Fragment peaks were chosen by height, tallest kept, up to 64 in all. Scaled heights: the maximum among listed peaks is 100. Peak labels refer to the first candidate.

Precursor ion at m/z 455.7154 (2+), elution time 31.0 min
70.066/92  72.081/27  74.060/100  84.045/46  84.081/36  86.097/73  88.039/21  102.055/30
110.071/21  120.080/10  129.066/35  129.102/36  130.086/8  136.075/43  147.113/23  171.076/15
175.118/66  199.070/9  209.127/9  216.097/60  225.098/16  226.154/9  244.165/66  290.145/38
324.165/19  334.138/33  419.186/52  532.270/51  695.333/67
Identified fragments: 175.12: y1, 290.15: y2, 419.19: y3, 532.27: y4, 695.33: y5, 216.10: b2, 199.07: b2-17, 74.06: a1, 84.05: imm. E-18, 86.10: imm. L/I, 88.04: imm. D, 102.06: imm. E, 136.08: imm. Y
Best match: TNYLEDR
Certainty: very high
Precursor mass error: -3.3 ppm | Intensity explained: 59% | Backbone bonds with an ion: 5 of 6 | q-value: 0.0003 | Organism: Bos taurus | Measured neutral mass: 909.416 Da

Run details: Species sampled: Bos taurus. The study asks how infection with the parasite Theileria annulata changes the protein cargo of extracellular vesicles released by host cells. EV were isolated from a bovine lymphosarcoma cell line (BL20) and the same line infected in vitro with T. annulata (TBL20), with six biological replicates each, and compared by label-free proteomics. The sample: strain: TBL20 (BL20 infected with Theileria annulata Hissar); material: extracellular vesicles from culture supernatant; treatment: Theileria annulata infection; time: 12 hours conditioning; medium: RPMI with 20% EV-depleted fetal calf serum; extract: ultracentrifugation EV pellet, tryptic digest. The digesting enzyme was trypsin. The measurements were made on Q Exactive.